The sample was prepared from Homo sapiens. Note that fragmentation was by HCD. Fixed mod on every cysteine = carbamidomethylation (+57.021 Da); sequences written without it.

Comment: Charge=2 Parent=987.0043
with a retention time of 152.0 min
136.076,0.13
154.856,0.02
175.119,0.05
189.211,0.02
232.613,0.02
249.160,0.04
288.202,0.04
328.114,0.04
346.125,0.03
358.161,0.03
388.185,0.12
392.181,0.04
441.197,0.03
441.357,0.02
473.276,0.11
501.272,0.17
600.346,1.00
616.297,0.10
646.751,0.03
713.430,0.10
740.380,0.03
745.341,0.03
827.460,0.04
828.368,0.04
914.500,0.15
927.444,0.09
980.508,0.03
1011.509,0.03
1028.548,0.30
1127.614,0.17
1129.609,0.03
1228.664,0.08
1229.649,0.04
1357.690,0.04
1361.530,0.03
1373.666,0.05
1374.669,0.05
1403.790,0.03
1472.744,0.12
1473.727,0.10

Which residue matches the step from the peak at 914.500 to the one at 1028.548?
The peaks are 114.048 apart, matching asparagine (N) with residue mass 114.043.

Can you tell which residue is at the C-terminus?
Arginine, i.e. R.

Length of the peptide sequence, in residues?
17 residues.

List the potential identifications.
[Gln->pyro-Glu]-QLYIDETVNSNIPTNLR 99%

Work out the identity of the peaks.
136.076 immonium Y, 175.119 y1, 288.202 y2, 328.114 int DET-H2O, 346.125 int DET, 358.161 int IDE, 388.185 b3, 392.181 int YID, 473.276 a4, 501.272 b4, 600.346 y5, 616.297 b5, 713.430 y6, 745.341 b6, 828.368 b7-H2O, 914.500 y8, 927.444 b8-H2O, 1011.509 y9-NH3, 1028.548 y9, 1127.614 y10, 1228.664 y11, 1357.690 y12, 1373.666 b12, 1374.669 b12 iso1, 1472.744 y13

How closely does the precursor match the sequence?
The error is +2.0 ppm relative to the theoretical m/z of 987.0024.

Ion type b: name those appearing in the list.
b3, b4, b5, b6 and b12.